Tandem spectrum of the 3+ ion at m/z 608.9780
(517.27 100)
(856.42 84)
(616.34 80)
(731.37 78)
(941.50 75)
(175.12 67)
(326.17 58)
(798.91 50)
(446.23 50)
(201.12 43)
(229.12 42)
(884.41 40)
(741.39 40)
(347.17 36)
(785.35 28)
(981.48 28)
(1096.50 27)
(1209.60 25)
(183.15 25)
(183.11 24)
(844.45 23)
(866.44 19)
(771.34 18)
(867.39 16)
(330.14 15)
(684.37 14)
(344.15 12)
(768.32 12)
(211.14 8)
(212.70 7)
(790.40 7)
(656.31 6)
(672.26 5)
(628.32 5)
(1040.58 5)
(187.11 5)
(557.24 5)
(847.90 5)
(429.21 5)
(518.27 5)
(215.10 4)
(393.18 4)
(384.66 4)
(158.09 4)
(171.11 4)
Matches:
1) IDDNGNRVPLDVAVGDR, 99%
Modifications: none
Formula: C75H125N25O28
Calculated mass: 1823.9126 Da
Explained intensity: 90%
Bonds covered: 13 of 16
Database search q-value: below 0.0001
Precursor neutral mass: 1823.912 Da
Order not shown by the fragments: G5-R7, G15-D16
Interpreted peaks:
158.09: y1-NH3
171.11: int VA
175.12: y1
183.15: int PL-CO
187.11: int DV-CO
201.12: a2
211.14: int PL
215.10: int DV
229.12: b2
326.17: int PLD
330.14: y3-NH3
344.15: b3
347.17: y3
384.66: b7-NH3++
393.18: b7++
429.21: y4-NH3
446.23: y4
517.27: y5
616.34: y6
684.37: y13++
731.37: y7
741.39: y14++
768.32: b7-NH3
785.35: b7
790.40: y15-NH3++
798.91: y15++
844.45: y8
847.90: y16-NH3++
856.42: y16++
867.39: b8-NH3
884.41: b8
941.50: y9
981.48: b9
1040.58: y10
1209.60: b11

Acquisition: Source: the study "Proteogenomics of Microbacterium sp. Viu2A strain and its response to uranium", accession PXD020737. The sample material stems from Microbacterium sp. The sample: strain: Viu2A. The digest was prepared with trypsin. The data come from Q Exactive HF.